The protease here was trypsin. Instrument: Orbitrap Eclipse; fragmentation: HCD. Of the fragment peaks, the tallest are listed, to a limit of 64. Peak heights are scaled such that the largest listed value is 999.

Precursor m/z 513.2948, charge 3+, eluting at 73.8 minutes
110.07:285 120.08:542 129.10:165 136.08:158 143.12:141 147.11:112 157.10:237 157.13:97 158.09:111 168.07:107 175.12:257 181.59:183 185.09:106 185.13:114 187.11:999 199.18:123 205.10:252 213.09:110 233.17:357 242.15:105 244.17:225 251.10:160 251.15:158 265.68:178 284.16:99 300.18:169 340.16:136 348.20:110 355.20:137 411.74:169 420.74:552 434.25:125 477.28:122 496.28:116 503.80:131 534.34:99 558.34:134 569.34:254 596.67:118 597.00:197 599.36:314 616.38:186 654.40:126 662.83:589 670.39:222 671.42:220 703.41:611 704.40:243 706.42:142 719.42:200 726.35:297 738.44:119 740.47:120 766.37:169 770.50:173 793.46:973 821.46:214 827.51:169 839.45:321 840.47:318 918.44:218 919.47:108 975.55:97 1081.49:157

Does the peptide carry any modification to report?
No modification to report.

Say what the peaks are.
  703.41 y7
  420.74 y8++
  840.47 y8
  599.36 y6-NH3
  110.07 imm. H
  175.12 y1
  569.34 y11++
  616.38 y6
  411.74 y8-H2O++
  300.18 y6-NH3++
  503.80 y10-H2O++
  654.40 y13++
  477.28 y9++
  496.28 b5-H2O
  158.09 y1-NH3
  213.09 b2-H2O

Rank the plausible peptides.
- ETGLLALHSAALVSR (confidence 99%)

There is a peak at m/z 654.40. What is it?
The peak at m/z 654.40 comes from y13++, that is, the last 13 residues (GLLALHSAALVSR), charge 2+.

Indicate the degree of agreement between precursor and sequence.
The m/z calculates to 513.2947, so the error is +0.1 ppm.

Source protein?
ATP-binding cassette sub-family D member 1 (ABCD1, P33897), residues 90 to 104.

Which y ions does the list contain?
y1, y6, y7, y8, y9, y11 and y13.